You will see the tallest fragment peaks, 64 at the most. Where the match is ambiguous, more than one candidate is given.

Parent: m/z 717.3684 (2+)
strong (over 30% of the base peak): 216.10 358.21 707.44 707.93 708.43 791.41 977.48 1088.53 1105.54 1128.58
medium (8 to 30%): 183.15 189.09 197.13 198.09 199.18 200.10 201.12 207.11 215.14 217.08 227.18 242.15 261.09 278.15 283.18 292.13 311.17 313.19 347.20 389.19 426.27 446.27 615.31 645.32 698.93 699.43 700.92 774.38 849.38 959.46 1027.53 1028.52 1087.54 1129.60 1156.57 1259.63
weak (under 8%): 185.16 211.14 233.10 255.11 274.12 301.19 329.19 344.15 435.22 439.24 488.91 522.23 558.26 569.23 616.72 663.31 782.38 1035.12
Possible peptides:
1. GASIQWLRDEMK [very high]
Modifications: none
Monoisotopic mass: 1432.7133 Da
Precursor error: +6.2 ppm
Cleavages seen: 7 of 11
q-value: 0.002
Precursor neutral mass: 1432.722 Da
Termini: one end was not made by the enzyme
Residues the ladder does not order: G1-S3, L7-R8, M11-K12
Annotation: y7 977.48; y8 1105.54; b3 216.10; y8-17 1088.53; y6 791.41; a10 1128.58; b10 1156.57; y8-18 1087.54; b3-18 198.09; y2 278.15; y7-18 959.46; b4-18 311.17; b9 1027.53; y3-18 389.19; y6-17 774.38; a4 301.19; b4 329.19; b5-18 439.24; y4 522.23

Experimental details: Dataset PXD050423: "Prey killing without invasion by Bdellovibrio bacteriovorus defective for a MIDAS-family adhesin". The sample: organism: Escherichia coli prey with Bdellovibrio bacteriovorus predator; strain: B. bacteriovorus HD100 Δbd0875 on E. coli S17-1; material: empty bdelloplasts enriched by Percoll gradient; genotype: predator deletion of bd0875 (MIDAS adhesin). Digestion: trypsin. Fragmentation by HCD; spectra measured on Q Exactive.